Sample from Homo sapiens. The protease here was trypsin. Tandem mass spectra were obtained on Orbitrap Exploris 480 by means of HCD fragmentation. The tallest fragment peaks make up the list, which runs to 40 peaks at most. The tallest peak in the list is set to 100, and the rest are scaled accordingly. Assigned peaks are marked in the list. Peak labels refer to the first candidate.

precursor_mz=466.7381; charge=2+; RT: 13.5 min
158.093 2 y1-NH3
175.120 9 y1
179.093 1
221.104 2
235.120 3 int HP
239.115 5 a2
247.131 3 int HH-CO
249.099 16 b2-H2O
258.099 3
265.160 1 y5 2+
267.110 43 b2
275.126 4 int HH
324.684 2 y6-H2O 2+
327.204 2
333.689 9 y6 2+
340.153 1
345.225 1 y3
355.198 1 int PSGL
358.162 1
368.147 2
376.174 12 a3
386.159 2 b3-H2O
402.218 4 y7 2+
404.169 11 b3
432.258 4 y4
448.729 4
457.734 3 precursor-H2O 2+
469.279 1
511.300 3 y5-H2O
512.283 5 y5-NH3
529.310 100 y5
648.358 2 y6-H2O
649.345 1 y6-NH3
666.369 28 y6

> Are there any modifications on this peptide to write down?
Yes, the peptide carries acetylation on the N-terminus.

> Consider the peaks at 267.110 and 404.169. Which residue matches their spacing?
The spacing of 137.059 matches histidine (H), whose residue mass is 137.059.

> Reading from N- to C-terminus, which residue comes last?
It is arginine (R).

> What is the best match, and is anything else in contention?
[Acetyl]-SHHPSGLR
Confidence in the match: 99%

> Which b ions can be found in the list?
b2 and b3.

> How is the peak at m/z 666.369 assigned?
m/z: 666.369 | Ion: y6 | Description: the last 6 residues (HPSGLR), charge 1+

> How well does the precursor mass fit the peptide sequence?
Computed m/z 466.7385, giving -0.8 ppm error.

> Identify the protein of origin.
Peripherin (PRPH, P41219), residues 2 to 9.